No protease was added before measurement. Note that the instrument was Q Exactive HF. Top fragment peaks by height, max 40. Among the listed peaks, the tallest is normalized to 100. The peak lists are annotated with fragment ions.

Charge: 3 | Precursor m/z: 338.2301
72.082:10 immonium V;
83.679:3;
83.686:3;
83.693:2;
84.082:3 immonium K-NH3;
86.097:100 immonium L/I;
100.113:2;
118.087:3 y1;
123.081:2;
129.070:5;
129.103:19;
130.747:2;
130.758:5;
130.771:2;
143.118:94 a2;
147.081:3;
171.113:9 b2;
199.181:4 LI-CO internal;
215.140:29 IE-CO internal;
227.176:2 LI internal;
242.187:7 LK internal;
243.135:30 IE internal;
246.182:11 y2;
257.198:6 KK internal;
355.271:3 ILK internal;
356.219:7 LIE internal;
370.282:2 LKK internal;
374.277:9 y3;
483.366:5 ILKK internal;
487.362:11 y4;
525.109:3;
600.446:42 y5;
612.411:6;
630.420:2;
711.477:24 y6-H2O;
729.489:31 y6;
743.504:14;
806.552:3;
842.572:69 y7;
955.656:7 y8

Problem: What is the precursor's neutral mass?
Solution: Computed: 1011.668 Da. Method: (m/z − 1.00728) × 3.

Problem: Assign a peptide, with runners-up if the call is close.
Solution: GLIEILKKV
How sure: 99%